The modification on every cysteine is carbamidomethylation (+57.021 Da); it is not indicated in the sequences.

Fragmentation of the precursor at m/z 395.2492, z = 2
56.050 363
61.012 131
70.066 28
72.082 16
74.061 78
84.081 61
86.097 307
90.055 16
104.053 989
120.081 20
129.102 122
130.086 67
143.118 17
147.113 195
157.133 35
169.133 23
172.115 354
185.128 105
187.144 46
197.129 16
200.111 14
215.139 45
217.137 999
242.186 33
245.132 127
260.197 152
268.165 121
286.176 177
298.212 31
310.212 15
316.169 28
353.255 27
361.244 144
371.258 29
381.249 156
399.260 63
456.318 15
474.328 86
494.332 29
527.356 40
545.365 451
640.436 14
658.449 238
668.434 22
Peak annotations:
217.137: a_2
104.053: immonium M
545.365: y_5
86.097: immonium L/I
658.449: y_6
147.113: y_1
286.176: int. ALT
260.197: y_2
361.244: y_3
245.132: b_2
129.102: y_1-H2O
268.165: int. ALT-H2O
185.128: int. LA
474.328: y_4
74.061: immonium T
130.086: y_1-NH3
399.260: int. LALT
84.081: immonium K-NH3
187.144: int. LT-CO
215.139: int. LT
527.356: y_5-H2O
157.133: int. LA-CO
242.186: y_2-H2O
298.212: int. LAL
316.169: b_3
197.129: int. LT-H2O
456.318: y_4-H2O
640.436: y_6-H2O
Candidate sequences:
  MLALTIK (confidence 99%)
Mods: none
Precursor error: +1.1 ppm
Matched intensity: 79%
Bond coverage: 6 of 6
Source protein: PorV/PorQ family protein (MXAN_1424, Q1DCE2)
Location: 272-278
Organism: Myxococcus xanthus
Observed mass: 788.484 Da

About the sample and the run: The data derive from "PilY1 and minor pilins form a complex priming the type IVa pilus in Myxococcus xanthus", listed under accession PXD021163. Organism(s): Myxococcus xanthus DK 1622. Sample details: strain: DK1622 derivative. Cleavage enzyme: trypsin. Analysis was carried out on Q Exactive.